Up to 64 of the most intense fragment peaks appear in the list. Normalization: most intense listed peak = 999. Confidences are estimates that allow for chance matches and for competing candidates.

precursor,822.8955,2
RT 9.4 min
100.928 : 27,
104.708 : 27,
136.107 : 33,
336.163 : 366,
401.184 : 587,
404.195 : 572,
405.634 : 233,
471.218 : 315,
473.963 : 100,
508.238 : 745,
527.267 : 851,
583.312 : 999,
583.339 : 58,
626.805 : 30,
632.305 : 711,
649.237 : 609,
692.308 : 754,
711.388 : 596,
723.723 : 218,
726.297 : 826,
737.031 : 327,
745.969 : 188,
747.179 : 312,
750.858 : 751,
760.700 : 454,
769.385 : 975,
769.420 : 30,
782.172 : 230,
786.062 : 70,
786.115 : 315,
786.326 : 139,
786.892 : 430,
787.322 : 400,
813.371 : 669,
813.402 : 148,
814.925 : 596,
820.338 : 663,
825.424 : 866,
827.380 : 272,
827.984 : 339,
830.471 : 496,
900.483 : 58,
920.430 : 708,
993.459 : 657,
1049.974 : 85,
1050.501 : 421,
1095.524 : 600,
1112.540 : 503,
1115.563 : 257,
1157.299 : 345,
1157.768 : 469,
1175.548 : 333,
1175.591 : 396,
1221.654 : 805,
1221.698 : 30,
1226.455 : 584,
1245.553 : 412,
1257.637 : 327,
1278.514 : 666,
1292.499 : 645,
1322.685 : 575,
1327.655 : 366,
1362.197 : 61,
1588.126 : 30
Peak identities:
mz,ion
404.195,y(3)
632.305,y(5)
471.218,b(5)
813.371,b(8)
1095.524,b(11)-NH3
Leading candidate: (cam)-SPSAALNDSLVEC(cam)PK
Conf.: low
Could also be: n/a

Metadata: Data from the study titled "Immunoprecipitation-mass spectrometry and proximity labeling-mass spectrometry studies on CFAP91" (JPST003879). The biological source of the sample is Mus musculus. Conditions of this sample: method: nanoLC-MS/MS, timsTOF Pro. Digested with trypsin.